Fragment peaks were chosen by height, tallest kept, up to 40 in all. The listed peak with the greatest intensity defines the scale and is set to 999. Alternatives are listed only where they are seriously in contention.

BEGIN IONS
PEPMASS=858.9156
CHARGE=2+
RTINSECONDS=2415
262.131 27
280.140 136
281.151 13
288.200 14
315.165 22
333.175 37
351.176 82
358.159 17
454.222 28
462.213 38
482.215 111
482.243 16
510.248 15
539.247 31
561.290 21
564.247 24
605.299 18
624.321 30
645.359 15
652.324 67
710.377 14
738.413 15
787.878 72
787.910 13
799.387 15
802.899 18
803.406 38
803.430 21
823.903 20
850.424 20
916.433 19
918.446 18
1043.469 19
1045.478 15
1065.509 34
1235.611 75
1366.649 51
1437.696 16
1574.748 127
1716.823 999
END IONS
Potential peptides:
1. AAHAMGLFDELVEEGK - firm
Theoretical neutral mass: 1715.8189 Da
Error: -1.3 ppm
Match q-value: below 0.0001
From protein: Multifunctional fatty acid oxidation complex subunit alpha FadJ (fadJ, A0A0H3CEI3)
Protein's organism: Caulobacter vibrioides
Residues whose order the peaks leave open: E14-K16
Marked peaks:
* 262.131 = b3-H2O
* 280.140 = b3
* 315.165 = y3-H2O
* 333.175 = y3
* 351.176 = b4
* 358.159 = internal-DEL
* 454.222 = a5
* 462.213 = y4
* 482.215 = b5
* 539.247 = b6
* 561.290 = y5
* 652.324 = b7
* 787.878 = y14^2+
* 799.387 = b8
* 803.406 = y7
* 918.446 = y8
* 1043.469 = b10
* 1065.509 = y9
* 1235.611 = y11
* 1366.649 = y12
* 1437.696 = y13
* 1574.748 = y14
* 1716.823 = p

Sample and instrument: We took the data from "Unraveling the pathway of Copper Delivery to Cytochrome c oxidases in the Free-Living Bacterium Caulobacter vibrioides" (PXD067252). The sample was obtained from Caulobacter vibrioides NA1000. Experimental condition: strain: NA1000; material: whole cells. Digestion: trypsin. Source instrument: timsTOF Pro.